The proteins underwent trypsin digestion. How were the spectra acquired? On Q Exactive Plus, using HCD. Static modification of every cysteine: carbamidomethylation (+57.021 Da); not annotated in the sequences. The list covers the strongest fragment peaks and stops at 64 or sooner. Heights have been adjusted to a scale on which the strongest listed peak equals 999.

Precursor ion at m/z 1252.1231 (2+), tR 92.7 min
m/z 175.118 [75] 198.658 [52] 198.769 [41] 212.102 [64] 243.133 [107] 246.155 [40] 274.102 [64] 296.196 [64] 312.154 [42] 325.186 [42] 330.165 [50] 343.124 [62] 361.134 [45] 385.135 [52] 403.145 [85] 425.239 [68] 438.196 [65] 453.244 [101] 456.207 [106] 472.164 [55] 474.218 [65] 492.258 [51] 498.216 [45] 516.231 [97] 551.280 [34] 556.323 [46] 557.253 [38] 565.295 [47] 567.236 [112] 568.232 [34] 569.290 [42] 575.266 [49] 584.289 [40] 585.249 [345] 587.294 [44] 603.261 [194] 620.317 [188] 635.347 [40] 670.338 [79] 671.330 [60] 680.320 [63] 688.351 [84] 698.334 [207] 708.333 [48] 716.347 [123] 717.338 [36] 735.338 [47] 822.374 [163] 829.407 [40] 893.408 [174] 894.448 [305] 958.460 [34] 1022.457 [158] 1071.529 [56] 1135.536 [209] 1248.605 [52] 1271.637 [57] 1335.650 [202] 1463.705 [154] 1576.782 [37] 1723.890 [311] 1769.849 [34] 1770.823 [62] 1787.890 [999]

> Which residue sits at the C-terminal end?
It is arginine (R).

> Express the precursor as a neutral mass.
2502.232 Da; that is (m/z − 1.00728) times 2.

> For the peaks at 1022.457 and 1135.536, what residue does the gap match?
The peaks are 113.079 apart, matching leucine or isoleucine (L/I) with residue mass 113.084.

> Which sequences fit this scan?
IESADSIPNLQSILEASDGAM(ox)VAR
Probability correct: 99%

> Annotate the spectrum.
* 1787.890 = y17
* 585.249 = b6-H2O
* 1723.890 = y17-CH4SO
* 894.448 = y17++
* 1135.536 = y11
* 698.334 = b7-H2O
* 1335.650 = y13
* 603.261 = b6
* 620.317 = y6
* 893.408 = y9
* 822.374 = y8
* 1022.457 = y10
* 1463.705 = y14
* 716.347 = b7
* 243.133 = b2
* 453.244 = internal-PNLQ
* 516.231 = b5
* 403.145 = internal-ESAD
* 688.351 = a7
* 175.118 = y1
* 274.102 = internal-SAD
* 212.102 = internal-PN
* 1248.605 = y12
* 492.258 = y4
* 330.165 = b3
* 575.266 = a6
* 735.338 = y7
* 498.216 = b5-H2O
* 361.134 = internal-SADS
* 325.186 = internal-IPN
* 312.154 = b3-H2O
* 246.155 = y2
* 829.407 = y9-CH4SO
* 1576.782 = y15
* 717.338 = y7-H2O
* 958.460 = y10-CH4SO

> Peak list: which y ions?
y1, y2, y4, y6, y7, y8, y9, y10, y11, y12, y13, y14, y15 and y17.

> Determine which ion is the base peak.
m/z 1787.890, ion y17, the last 17 residues (PNLQSILEASDGAMVAR), charge 1+.